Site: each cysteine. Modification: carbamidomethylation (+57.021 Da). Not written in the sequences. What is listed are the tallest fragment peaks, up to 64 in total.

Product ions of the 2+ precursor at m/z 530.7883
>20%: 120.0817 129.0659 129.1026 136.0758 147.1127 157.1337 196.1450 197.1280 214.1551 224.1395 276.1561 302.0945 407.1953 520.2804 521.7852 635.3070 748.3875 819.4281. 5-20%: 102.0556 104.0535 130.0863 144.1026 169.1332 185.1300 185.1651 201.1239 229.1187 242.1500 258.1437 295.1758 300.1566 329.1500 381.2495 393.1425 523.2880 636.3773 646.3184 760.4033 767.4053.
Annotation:
m/z 102.0556: immonium E
m/z 104.0535: immonium M
m/z 129.1026: y1-H2O
m/z 130.0863: y1-NH3
m/z 147.1127: y1
m/z 157.1337: internal-IA-CO
m/z 185.1300: internal-IA
m/z 201.1239: internal-ID-CO
m/z 214.1551: a2
m/z 224.1395: b2-H2O
m/z 229.1187: internal-ID
m/z 242.1500: b2
m/z 258.1437: y2-H2O
m/z 276.1561: y2
m/z 295.1758: b3-H2O
m/z 300.1566: internal-AID
m/z 407.1953: y3
m/z 520.2804: y4
m/z 521.7852: precursor-H2O²⁺
m/z 523.2880: b5-H2O
m/z 635.3070: y5
m/z 636.3773: b6-H2O
m/z 748.3875: y6
m/z 767.4053: b7-H2O
m/z 819.4281: y7
Possible identities:
1. QIAIDLMEK (confidence 0.99)
PTMs: none; Formula: C46H81N11O15S; Bond coverage: 7 of 8; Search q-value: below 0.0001; From protein: Oligopeptide transport ATP-binding protein AmiE (BSQ49_05405, A0A3S6QXI9); Position in protein: 133-141; Stretches of unproven order: Q1-I2

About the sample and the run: Conditions of this sample: organism: Liquorilactobacillus hordei; strain: TMW 1.1822; material: whole culture cells; treatment: none (single culture); time: 10 hour; medium: water kefir medium. The protease used was trypsin. Acquisition details: instrument Q Exactive HF, fragmentation HCD.